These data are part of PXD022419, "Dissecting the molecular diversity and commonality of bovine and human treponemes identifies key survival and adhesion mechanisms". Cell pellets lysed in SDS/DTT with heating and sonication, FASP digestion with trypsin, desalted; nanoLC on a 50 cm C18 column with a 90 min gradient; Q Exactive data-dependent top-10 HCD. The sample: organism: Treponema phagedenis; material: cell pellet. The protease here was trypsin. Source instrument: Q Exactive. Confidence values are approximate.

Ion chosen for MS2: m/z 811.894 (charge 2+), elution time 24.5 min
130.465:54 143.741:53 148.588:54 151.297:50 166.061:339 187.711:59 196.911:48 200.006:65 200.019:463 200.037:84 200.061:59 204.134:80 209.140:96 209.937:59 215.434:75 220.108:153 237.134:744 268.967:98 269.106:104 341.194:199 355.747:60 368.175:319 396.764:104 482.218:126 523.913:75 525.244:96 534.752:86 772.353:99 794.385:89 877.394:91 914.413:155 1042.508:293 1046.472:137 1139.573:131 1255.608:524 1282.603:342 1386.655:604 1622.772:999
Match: VHMNVGTIGHVDHGK plus a sodium ion in place of a proton (+21.982 Da), site not determined
Confidence: 0.40
Neutral mass: 1621.773 Da
Fragment annotation:
mz,ion
204.134,y(2)
341.194,y(3)
1042.508,y(10)
1255.608,y(12)
1386.655,y(13)
237.134,b(2)
368.175,b(3)
482.218,b(4)
1282.603,b(12)
209.140,a(2)
269.106,HM internal